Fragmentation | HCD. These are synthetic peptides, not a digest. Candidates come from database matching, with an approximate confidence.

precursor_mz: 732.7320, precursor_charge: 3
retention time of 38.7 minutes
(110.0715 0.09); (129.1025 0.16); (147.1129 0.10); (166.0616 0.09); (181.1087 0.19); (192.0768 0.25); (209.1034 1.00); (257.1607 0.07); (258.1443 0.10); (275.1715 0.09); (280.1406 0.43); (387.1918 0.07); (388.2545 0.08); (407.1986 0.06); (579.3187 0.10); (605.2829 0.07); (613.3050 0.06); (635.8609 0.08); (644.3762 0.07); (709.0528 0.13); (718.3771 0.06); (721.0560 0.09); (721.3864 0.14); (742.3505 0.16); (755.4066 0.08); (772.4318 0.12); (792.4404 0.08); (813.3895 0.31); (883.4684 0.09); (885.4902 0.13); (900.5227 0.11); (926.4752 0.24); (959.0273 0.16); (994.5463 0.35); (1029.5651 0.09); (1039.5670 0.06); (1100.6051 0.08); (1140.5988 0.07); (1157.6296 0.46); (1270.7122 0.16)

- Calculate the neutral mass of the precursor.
  2195.174 Da, the result of (m/z minus 1.00728) times 3.

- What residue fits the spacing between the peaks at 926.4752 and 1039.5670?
  Gap of 113.0918 observed, consistent with residue mass 113.0841 for leucine or isoleucine (L/I).

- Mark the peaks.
  H immonium at 110.07 | y1-H2O at 129.10 | y1 at 147.11 | a2 at 181.11 | b2 at 209.10 | y2-H2O at 257.16 | y2-NH3 at 258.14 | y2 at 275.17 | b3 at 280.14 | y3 at 388.25 | b8^2 at 407.20 | y10^2 at 579.32 | b6 at 613.31 | y11^2 at 635.86 | y5 at 644.38 | y19^3 at 709.05 | b7 at 742.35 | y6-NH3 at 755.41 | y6 at 772.43 | y14^2 at 792.44 | b8 at 813.39 | y16^2 at 885.49 | y7 at 900.52 | b9 at 926.48 | y17^2 at 959.03 | y18^2 at 994.55 | y8 at 1029.57 | b10 at 1039.57 | y9 at 1100.61 | y10-NH3 at 1140.60 | y10 at 1157.63 | y11 at 1270.71

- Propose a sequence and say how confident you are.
  AHAFSVEALIGAEKQQQLQK - confident, 99%